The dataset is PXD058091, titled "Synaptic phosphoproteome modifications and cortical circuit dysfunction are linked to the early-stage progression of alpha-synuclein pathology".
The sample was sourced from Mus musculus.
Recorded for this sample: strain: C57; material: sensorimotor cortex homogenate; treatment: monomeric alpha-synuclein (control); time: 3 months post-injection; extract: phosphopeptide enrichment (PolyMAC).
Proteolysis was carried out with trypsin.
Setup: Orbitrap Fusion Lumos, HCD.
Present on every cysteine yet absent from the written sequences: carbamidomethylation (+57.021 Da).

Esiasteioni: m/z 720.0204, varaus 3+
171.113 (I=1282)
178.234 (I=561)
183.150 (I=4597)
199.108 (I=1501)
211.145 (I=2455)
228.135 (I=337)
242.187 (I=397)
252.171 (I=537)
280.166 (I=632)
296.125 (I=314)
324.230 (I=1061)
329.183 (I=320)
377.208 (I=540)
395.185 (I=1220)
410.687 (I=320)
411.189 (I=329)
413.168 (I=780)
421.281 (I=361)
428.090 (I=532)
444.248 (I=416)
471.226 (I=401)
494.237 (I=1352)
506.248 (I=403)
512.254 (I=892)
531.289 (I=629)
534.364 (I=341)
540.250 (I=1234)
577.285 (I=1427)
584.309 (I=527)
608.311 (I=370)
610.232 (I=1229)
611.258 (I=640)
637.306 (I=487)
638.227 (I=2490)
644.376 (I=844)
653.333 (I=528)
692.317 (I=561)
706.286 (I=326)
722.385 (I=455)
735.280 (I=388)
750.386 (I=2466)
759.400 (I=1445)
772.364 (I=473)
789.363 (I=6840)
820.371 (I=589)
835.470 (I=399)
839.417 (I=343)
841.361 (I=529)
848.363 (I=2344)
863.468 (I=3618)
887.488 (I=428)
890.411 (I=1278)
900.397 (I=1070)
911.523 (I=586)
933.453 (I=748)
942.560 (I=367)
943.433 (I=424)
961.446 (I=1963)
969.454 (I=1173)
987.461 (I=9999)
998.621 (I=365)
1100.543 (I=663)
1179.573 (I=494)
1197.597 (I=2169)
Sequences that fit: {"MES[+79.9663]PIPILPLPTPDAETEK": 0.99}
Modified residues: phosphorylation on S3
Molecular formula: C93H153N20O34PS
Calculated mass: 2157.0316 Da
Precursor error: +3.6 ppm
Bonds covered: 13 of 18
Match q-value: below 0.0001
Neutral mass: 2157.039 Da
Stretches of unproven order: M1-S3, P4-I5, T17-K19
Marked peaks:
377.208: y3 +TEK
506.248: y4 +E
577.285: y5 +A
692.317: y6 +D
789.363: y7 +P
395.185: y7++
890.411: y8 +T
987.461: y9 +P
494.237: y9++
1100.543: y10 +L
1197.597: y11 +P
428.090: b3 +MES[+79.9663]
638.227: b5 +PI
735.280: b6 +P
848.363: b7 +I
961.446: b8 +L
969.454: y9-H2O
540.250: b5-H3PO4
637.306: b6-H3PO4
750.386: b7-H3PO4
863.468: b8-H3PO4
943.433: b8-H2O
610.232: a5
820.371: a7
933.453: a8
171.113: int PT-CO
183.150: int PI-CO
199.108: int PT
211.145: int PI
324.230: int IPI
411.189: int PTPD
413.168: int PDAE
421.281: int PIPI
534.364: int PIPIL